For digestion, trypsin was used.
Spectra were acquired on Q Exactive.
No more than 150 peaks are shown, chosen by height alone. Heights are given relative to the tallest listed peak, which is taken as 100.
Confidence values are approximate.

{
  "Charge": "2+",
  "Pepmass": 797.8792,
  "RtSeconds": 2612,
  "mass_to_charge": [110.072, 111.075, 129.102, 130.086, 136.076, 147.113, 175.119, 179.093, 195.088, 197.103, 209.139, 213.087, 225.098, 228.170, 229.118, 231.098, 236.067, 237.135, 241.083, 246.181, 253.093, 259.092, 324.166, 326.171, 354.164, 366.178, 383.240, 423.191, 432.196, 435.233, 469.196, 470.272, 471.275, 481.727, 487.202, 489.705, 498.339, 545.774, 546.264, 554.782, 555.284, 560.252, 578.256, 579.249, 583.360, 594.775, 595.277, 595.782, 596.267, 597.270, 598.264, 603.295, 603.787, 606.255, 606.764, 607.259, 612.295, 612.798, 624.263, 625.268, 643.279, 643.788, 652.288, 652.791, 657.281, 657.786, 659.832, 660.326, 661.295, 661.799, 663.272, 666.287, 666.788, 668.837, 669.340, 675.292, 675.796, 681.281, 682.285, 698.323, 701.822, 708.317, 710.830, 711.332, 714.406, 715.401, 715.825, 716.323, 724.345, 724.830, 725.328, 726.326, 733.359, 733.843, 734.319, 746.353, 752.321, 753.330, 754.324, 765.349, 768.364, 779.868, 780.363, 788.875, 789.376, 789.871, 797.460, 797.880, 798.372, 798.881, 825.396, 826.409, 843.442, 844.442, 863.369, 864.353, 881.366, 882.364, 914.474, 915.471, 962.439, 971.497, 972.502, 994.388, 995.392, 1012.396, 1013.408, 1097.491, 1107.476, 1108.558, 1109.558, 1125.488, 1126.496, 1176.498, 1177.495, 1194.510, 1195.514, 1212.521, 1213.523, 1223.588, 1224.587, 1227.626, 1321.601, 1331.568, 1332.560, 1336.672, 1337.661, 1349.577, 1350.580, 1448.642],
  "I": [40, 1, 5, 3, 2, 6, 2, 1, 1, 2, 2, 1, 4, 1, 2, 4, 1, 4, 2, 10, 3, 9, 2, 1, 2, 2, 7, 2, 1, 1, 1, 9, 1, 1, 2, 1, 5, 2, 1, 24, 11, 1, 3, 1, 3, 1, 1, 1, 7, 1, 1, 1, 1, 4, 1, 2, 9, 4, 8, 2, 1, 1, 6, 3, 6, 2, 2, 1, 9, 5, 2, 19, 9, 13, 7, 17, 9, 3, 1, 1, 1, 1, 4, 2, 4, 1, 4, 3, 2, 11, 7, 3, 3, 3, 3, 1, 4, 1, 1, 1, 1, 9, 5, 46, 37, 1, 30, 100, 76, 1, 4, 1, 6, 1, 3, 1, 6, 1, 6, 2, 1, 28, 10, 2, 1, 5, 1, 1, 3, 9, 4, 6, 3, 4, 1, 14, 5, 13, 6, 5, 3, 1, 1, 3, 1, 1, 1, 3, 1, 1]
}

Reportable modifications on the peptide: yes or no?
Modifications to report: none.

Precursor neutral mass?
1593.744 Da, from (m/z − 1.00728) × 2.

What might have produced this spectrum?
EELDHGAEMLSHVK (high)

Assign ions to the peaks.
- H immonium, 110.07
- H immonium isotope, 111.08
- y1-H2O+, 129.10
- y1-NH3+, 130.09
- y1+, 147.11
- int HG, 195.09
- int SH-CO, 197.10
- int HV-CO, 209.14
- int SH, 225.10
- y2-H2O+, 228.17
- int LD, 229.12
- a2+, 231.10
- int HV, 237.14
- b2-H2O+, 241.08
- y2+, 246.18
- int DH, 253.09
- b2+, 259.09
- int SHV, 324.17
- b3-H2O+, 354.16
- int LDH, 366.18
- y3+, 383.24
- b4-H2O+, 469.20
- y4+, 470.27
- y4+ isotope, 471.28
- b4+, 487.20
- y10-H2O++, 545.77
- y10-NH3++, 546.26
- y10++, 554.78
- y10++ isotope, 555.28
- y5+, 583.36
- a5+, 596.27
- a5+ isotope, 597.27
- y11-H2O++, 603.30
- y11-NH3++, 603.79
- b5-H2O+, 606.26
- b5-H2O+ isotope, 607.26
- y11++, 612.30
- y11++ isotope, 612.80
- b5+, 624.26
- b5+ isotope, 625.27
- y12-H2O++, 659.83
- b6-H2O+, 663.27
- b12-H2O++, 666.29
- b12-H2O++ isotope, 666.79
- y12++, 668.84
- y12++ isotope, 669.34
- b12++, 675.29
- b12++ isotope, 675.80
- b6+, 681.28
- b6+ isotope, 682.29
- b13-H2O++, 715.83
- b13-H2O++ isotope, 716.32
- b13++, 724.83
- b13++ isotope, 725.33
- y13++, 733.36
- b7+, 752.32
- b7+ isotope, 753.33
- parent-H2O++, 788.88
- parent-H2O++ isotope, 789.38
- parent-H2O++ 2nd isotope, 789.87
- parent++, 797.88
- y7+, 843.44
- y7+ isotope, 844.44
- b8+, 881.37
- b8+ isotope, 882.36
- y8+, 914.47
- y8+ isotope, 915.47
- y9+, 971.50
- y9+ isotope, 972.50
- b9-H2O+, 994.39
- b9-H2O+ isotope, 995.39
- b9+, 1012.40
- b9+ isotope, 1013.41
- a10+, 1097.49
- b10-H2O+, 1107.48
- y10+, 1108.56
- y10+ isotope, 1109.56
- b10+, 1125.49
- b10+ isotope, 1126.50
- b11-H2O+, 1194.51
- b11-H2O+ isotope, 1195.51
- b11+, 1212.52
- b11+ isotope, 1213.52
- y11+, 1223.59
- y11+ isotope, 1224.59
- b12-H2O+, 1331.57
- b12-H2O+ isotope, 1332.56
- y12+, 1336.67
- b12+, 1349.58
- b12+ isotope, 1350.58
- b13+, 1448.64

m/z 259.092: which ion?
Peak m/z 259.092 -> b2+: the first 2 residues (EE), charge 1+.

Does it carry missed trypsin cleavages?
Zero.

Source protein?
Serine/threonine protein phosphatase (EHO51_08630, A0A3G8M474, Methylocystis rosea), residues 95 to 108; number of other genes with the same peptide: 1.